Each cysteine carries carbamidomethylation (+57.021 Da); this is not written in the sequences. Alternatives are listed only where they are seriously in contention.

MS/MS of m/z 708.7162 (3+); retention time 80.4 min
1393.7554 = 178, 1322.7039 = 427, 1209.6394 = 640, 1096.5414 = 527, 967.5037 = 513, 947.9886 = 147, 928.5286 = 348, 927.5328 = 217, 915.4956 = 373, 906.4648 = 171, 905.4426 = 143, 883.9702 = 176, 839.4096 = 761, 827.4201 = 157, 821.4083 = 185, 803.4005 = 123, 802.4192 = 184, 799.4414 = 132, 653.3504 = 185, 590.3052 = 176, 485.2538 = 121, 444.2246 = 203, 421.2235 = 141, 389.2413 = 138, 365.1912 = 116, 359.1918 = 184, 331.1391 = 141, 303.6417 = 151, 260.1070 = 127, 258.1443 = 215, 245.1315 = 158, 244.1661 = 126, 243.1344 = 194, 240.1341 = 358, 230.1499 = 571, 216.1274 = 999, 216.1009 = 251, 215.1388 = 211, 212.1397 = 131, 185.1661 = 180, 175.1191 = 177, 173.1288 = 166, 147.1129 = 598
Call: TKELMQALIEKGEYTLEK (prob. 0.99)
Theoretical neutral mass: 2123.1184 Da
Precursor error: +3.9 ppm
Share of listed intensity explained: 60%
Bonds covered: 11 of 17
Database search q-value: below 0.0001
Residues the ladder does not order: T1-K2, L4-Q6, G12-E13, Y14-T15, L16-E17
Labelled peaks: y1 147.1129; y3 389.2413; y5 653.3504; y7 839.4096; y8 967.5037; y9 1096.5414; y10 1209.6394; y11 1322.7039; y12 1393.7554; y16 2+ 947.9886; b2 230.1499; b3 359.1918; b7 802.4192; b8 915.4956; y2-H2O 258.1443; y7-H2O 821.4083; b2-H2O 212.1397; int. TL 215.1388; int. EL 243.1344; int. LM 245.1315; int. MQ 260.1070; int. LMQA 444.2246

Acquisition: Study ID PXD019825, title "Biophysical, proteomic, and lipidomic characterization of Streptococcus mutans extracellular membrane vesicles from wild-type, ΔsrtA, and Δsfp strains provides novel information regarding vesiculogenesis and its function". Species of origin: Streptococcus mutans serotype C. Sample details: material: cytoplasmic membrane; medium: Terleckyj defined medium; genotype: srtA deletion. For digestion, trypsin was used. The peptides were measured on Q Exactive HF.